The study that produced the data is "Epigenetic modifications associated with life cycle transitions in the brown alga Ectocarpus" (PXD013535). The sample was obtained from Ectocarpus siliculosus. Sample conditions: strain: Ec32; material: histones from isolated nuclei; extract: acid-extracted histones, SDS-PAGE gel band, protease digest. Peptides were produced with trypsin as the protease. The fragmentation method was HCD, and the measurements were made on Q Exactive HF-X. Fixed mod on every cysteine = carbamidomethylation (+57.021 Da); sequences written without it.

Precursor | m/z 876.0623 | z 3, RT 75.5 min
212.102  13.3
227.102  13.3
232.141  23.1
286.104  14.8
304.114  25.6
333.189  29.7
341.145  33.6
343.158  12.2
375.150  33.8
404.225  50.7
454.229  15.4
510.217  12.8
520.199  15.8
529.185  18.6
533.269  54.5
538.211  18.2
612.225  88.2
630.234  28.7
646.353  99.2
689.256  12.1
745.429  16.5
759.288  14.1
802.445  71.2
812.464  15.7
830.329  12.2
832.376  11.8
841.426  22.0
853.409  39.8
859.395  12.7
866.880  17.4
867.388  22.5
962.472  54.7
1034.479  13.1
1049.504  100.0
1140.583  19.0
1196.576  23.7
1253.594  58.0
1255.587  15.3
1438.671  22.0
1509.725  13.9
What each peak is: 232.141 [y2] | 333.189 [y3] | 404.225 [y4] | 533.269 [y5] | 646.353 [y6] | 745.429 [y7] | 802.445 [y8] | 962.472 [y9] | 1049.504 [y10] | 1196.576 [y11] | 1253.594 [y12] | 1438.671 [y14] | 1509.725 [y15] | 304.114 [b3] | 375.150 [b4] | 538.211 [b5] | 830.329 [b7] | 286.104 [b3-H2O] | 520.199 [b5-H2O] | 510.217 [a5]
Proposed sequence: STDAYYESVTAGQGFSCGVLEATGR
Confidence in the match: high
PTMs: only the fixed ones
Monoisotopic mass: 2625.1653 Da
Bond coverage: 17 of 24
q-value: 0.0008